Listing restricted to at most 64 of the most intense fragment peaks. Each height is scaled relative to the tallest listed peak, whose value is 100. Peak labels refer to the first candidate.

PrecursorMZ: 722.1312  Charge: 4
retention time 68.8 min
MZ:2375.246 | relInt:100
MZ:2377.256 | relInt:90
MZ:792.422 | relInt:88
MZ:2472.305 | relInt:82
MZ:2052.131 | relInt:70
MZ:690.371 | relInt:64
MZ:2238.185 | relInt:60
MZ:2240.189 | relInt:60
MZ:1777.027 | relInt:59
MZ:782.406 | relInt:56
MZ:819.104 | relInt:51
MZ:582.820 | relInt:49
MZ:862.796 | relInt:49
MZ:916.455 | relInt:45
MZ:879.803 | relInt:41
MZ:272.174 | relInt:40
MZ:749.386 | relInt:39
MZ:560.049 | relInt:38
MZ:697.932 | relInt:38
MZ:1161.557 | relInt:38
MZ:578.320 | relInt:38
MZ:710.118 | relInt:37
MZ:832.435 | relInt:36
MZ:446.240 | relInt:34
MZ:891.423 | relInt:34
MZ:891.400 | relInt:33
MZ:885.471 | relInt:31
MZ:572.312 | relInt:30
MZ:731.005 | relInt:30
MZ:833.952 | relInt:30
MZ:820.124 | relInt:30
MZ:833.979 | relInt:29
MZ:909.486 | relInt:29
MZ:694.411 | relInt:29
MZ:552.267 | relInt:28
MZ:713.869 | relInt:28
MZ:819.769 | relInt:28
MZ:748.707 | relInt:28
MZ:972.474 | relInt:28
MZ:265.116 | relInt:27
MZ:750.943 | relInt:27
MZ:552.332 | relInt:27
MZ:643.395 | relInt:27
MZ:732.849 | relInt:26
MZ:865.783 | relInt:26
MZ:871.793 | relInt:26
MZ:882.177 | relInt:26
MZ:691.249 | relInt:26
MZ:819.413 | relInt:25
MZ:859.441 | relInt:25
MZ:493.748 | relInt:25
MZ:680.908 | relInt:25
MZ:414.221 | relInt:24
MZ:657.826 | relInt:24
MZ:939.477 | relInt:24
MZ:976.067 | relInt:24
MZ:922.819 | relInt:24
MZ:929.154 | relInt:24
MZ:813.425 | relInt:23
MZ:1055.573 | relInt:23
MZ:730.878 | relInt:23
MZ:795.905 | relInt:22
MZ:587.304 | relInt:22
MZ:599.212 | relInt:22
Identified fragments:
| m/z | ion |
|---|---|
| 2375.246 | y21 |
| 792.422 | y21+++ |
| 2472.305 | y22 |
| 2052.131 | y18 |
| 690.371 | y6 |
| 2238.185 | y20 |
| 1777.027 | y15 |
| 891.400 | b8 |
| 694.411 | y12++ |
| 750.943 | y13++ |
| 819.413 | b14-NH3++ |
| 414.221 | b3 |
Match: NWIPHGEGMSLYIRPLIFATEEALK (confidence 0.90)
Modified residues: none
Monoisotopic mass: 2884.4946 Da
Mass error: +0.4 ppm
Bonds covered: 9 of 24
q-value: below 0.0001
Order taken from the database: N1-I3, G6-E7, M9-S10, L11-Y12, R14-A19, T20-K25

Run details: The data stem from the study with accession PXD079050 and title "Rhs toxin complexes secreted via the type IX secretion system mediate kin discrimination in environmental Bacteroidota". Sample species: Chryseobacterium nematophagum. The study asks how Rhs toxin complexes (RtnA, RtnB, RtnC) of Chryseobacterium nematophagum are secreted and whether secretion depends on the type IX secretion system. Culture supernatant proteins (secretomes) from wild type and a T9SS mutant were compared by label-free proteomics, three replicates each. For digestion, trypsin was used. Acquisition instrument: timsTOF HT.